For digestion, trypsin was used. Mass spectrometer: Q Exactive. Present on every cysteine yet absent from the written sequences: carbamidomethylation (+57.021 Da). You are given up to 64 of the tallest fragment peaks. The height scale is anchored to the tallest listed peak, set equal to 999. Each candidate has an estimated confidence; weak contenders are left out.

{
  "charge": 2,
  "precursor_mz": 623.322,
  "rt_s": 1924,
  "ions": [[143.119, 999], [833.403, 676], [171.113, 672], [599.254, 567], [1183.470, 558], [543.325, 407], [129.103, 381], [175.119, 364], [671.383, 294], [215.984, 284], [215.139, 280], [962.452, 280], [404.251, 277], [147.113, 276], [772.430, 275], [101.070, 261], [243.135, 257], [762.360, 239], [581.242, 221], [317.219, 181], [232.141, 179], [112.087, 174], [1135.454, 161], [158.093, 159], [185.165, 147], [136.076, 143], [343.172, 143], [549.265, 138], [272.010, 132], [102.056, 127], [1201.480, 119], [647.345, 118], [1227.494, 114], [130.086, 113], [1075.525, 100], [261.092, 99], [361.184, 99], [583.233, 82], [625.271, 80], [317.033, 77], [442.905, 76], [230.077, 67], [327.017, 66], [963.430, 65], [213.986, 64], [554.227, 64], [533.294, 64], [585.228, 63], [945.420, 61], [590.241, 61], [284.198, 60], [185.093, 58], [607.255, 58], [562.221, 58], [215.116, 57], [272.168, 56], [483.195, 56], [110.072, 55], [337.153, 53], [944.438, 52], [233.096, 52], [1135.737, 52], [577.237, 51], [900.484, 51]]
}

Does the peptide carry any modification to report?
The answer is no.

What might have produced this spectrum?
AVIEADNESGLK
Certainty: 0.99

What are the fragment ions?
y_1+ at 147.113 | y_3+ at 317.219 | y_4+ at 404.251 | y_5+ at 533.294 | y_7+ at 762.360 | y_8+ at 833.403 | y_9+ at 962.452 | y_10+ at 1075.525 | b_2+ at 171.113 | b_3+ at 284.198 | y_1-H2O+ at 129.103 | y_1-NH3+ at 130.086 | y_9-H2O+ at 944.438 | y_9-NH3+ at 945.420 | a_2+ at 143.119 | imm E at 102.056

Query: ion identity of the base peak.
The signal at m/z 143.119 is annotated a_2+: the first 2 residues (AV), charge 1+, minus CO.

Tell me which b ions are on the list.
b2 and b3.